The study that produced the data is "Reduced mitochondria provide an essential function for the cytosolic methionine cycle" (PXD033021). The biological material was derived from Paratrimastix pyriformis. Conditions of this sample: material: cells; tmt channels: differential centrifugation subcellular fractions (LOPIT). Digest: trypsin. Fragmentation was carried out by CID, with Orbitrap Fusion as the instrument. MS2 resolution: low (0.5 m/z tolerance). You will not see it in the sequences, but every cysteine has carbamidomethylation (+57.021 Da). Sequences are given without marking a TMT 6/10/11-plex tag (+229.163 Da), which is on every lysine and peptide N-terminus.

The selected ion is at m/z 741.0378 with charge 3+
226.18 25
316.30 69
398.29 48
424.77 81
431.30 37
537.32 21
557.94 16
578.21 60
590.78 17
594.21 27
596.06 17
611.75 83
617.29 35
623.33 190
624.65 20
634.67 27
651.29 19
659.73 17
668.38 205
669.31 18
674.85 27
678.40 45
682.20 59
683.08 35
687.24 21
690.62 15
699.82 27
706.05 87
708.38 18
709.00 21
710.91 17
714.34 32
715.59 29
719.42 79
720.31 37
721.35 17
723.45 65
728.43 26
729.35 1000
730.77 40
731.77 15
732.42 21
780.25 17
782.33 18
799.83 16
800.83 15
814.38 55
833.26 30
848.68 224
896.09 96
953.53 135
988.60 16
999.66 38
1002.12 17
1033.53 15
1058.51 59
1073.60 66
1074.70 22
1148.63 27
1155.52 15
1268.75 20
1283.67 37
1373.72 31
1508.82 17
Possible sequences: {"PAPQPQPQPQEAEYDPLS": "99%"}
PTMs: only the fixed ones
Mass error: +0.6 ppm
Bond coverage: 10 of 17
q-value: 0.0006
From protein: Coiled-coil domain-containing protein (DUF2037) (PAPYR_3287, A0ABQ8UQC3)
Position in protein: 751-768
Organism: Paratrimastix pyriformis
Observed mass: 2220.092 Da
Stretches of unproven order: P1-A2, P3-Q4, P5-Q6, P7-Q8, P9-E11, P16-L17
Fragment annotation:
- 316.30: y3+
- 398.29: b2+
- 424.77: b6++
- 431.30: y4+
- 594.21: y5+
- 623.33: b4+
- 714.34: b11++
- 723.45: y6+
- 814.38: b13++
- 848.68: b6+
- 896.09: b14++
- 953.53: b15++
- 1058.51: b17++
- 1073.60: b8+
- 1074.70: b8+ M+1
- 1148.63: y10+
- 1373.72: y12+